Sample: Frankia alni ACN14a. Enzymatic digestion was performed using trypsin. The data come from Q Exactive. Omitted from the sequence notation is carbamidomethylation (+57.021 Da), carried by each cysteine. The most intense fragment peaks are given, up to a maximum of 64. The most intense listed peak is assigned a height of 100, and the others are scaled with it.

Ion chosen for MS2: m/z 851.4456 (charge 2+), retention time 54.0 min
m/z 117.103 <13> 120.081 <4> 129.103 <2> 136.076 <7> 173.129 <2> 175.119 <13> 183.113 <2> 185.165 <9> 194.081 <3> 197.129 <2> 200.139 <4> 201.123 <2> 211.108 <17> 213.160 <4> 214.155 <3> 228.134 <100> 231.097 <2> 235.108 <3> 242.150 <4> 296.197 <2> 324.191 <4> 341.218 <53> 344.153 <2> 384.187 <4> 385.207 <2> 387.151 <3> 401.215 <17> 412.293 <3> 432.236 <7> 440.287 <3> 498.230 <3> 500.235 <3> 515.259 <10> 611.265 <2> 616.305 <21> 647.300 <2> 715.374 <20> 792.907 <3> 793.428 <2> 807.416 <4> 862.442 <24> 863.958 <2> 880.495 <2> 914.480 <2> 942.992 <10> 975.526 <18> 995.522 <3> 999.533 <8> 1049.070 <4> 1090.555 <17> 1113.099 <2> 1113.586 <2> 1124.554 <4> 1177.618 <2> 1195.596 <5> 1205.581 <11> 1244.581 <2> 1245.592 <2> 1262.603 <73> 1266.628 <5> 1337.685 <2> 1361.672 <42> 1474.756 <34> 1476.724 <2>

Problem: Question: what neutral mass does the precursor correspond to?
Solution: 1700.877 Da, calculated as (m/z − 1.00728) × 2.

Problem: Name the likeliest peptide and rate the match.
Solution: VQLVGDDLFVTNPER
Estimated confidence: near certain

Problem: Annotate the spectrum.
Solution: imm F (120.081); int(VT-CO) (173.129); y1 (175.119); int(VT-H2O) (183.113); int(LV-CO) (185.165); a2 (200.139); int(VT) (201.123); b2-NH3 (211.108); int(LV) (213.160); int(QL-CO) (214.155); b2 (228.134); int(QL) (242.150); b3-NH3 (324.191); b3 (341.218); y3-NH3 (384.187); int(LVGD) (385.207); int(VGDD) (387.151); y3 (401.215); a4 (412.293); b4 (440.287); y4-NH3 (498.230); y4 (515.259); y5 (616.305); y6 (715.374); y14-H2O²⁺ (792.907); y7 (862.442); y8 (975.526); y9 (1090.555); y10 (1205.581); y11-H2O (1244.581); y11-H2O+i (1245.592); y11 (1262.603); y12 (1361.672); y13 (1474.756)

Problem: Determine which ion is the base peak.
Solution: That's b2 at m/z 228.134, in other words the first 2 residues (VQ), charge 1+.

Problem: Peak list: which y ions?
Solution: y1, y3, y4, y5, y6, y7, y8, y9, y10, y11, y12 and y13.

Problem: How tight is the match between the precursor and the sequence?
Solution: Expected m/z 851.4440; deviation +1.9 ppm.

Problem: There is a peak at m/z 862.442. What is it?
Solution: The signal at m/z 862.442 corresponds to y7, namely the last 7 residues (FVTNPER), charge 1+.